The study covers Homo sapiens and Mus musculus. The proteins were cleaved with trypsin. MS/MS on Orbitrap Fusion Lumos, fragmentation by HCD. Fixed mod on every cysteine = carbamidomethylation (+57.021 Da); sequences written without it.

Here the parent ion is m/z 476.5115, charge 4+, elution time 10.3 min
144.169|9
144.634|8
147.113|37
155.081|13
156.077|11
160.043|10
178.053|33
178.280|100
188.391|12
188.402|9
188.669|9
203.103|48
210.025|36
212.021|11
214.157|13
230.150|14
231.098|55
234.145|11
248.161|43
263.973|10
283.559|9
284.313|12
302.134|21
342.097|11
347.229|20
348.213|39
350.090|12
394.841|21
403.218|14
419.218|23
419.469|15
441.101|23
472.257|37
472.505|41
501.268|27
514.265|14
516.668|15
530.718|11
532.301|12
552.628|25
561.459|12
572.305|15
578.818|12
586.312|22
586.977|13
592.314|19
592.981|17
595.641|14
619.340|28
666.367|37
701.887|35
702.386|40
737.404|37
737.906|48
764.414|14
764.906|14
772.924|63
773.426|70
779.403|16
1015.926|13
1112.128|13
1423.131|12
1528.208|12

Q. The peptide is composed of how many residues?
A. 18 residues in total.

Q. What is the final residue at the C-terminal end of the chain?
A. The residue is lysine (K).

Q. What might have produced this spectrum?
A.
  KTEAAATTRKPESNAVTK (confidence 99%)

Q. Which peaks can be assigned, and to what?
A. 147.113 y1, 230.150 b2, 248.161 y2, 302.134 internal TEA, 347.229 y3, 472.257 precursor-NH3++++, 472.505 precursor-NH3++++ M+1, 501.268 b5, 552.628 b16+++, 572.305 b6, 586.312 b17+++, 592.314 y17+++, 619.340 y6, 666.367 y12++, 701.887 y13++, 702.386 y13++ M+1, 737.404 y14++, 737.906 y14++ M+1, 764.414 y15-NH3++, 772.924 y15++, 773.426 y15++ M+1

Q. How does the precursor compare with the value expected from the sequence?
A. theoretical_mz=476.5115; error=-0.1 ppm.

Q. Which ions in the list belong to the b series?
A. b2, b5, b6, b16 and b17.

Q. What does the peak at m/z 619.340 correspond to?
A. At m/z 619.340: y6, corresponding to the last 6 residues (SNAVTK), charge 1+.